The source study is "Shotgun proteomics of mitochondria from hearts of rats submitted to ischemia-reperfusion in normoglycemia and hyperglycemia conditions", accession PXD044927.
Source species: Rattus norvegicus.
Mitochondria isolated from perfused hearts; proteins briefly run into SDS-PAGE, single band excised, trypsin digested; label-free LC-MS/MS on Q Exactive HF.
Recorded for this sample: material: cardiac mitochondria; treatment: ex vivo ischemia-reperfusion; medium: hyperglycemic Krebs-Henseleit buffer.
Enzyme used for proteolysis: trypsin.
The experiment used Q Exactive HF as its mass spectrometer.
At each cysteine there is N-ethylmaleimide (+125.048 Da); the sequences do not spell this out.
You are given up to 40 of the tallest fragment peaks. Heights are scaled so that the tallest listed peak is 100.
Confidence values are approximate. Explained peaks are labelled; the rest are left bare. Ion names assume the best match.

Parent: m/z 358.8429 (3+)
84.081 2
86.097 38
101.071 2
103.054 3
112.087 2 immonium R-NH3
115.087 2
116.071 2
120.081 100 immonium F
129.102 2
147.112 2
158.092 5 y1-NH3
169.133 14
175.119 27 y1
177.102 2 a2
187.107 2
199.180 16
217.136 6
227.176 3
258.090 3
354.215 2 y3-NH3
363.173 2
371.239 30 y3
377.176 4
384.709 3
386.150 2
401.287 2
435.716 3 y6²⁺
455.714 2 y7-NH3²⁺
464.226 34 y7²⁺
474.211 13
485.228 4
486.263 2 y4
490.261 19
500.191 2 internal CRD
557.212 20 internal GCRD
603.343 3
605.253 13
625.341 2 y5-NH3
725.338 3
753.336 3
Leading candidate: FGCRDPVR
Confidence in the match: 0.99
Mods: only the fixed ones; Mass error: -0.7 ppm; Explained intensity: 58%; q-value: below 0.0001; Measured neutral mass: 1073.507 Da; Residues whose order the peaks leave open: C3-R4, P6-V7